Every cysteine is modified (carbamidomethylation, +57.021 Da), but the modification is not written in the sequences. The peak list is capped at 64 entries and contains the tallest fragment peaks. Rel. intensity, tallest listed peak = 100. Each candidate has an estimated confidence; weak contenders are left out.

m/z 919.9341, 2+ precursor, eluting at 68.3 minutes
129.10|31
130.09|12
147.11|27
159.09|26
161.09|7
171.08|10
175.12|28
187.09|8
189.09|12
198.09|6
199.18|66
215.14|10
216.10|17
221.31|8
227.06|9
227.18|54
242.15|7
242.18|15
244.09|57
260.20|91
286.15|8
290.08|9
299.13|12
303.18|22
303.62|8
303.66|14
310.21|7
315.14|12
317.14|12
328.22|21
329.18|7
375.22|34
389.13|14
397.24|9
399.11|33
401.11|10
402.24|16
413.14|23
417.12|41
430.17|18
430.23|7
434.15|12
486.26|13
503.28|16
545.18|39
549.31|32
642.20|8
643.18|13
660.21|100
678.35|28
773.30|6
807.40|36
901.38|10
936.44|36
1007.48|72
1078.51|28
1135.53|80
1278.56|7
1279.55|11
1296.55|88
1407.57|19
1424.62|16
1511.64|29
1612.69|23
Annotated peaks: {"175.12": "y1", "303.18": "y2", "402.24": "y3", "549.31": "y4", "678.35": "y5", "807.40": "y6", "936.44": "y7", "1007.48": "y8", "1078.51": "y9", "1135.53": "y10", "1424.62": "y12", "1511.64": "y13", "1612.69": "y14", "227.18": "b2", "328.22": "b3", "286.15": "y2-NH3", "1407.57": "y12-NH3", "310.21": "b3-H2O", "397.24": "b4-H2O", "199.18": "a2", "161.09": "internal TS-CO", "171.08": "internal TS-H2O", "189.09": "internal TS", "215.14": "internal LT", "290.08": "internal Q(deam)C"}
Top candidate: LLTSQ(deam)CGAAEEEFVQR
Est. probability: 0.95
Modified residues: deamidation on Q5
Calculated monoisotopic mass: 1837.8516 Da
Error: +1.1 ppm
Intensity explained: 44%
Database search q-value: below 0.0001
Protein match: Small ribosomal subunit protein uS9m (MRPS9, P82933)
Location: 228-243
Taxon: Homo sapiens
Observed mass: 1837.854 Da

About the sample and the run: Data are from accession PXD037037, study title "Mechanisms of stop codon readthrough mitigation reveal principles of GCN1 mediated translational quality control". Species in the dataset: Caenorhabditis elegans and Homo sapiens. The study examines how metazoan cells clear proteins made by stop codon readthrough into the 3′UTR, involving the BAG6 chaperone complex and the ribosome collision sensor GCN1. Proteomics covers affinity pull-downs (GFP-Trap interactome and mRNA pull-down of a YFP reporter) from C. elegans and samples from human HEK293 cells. Peptides were generated by digestion with trypsin. Tandem mass spectra were obtained on Q Exactive HF by means of HCD fragmentation.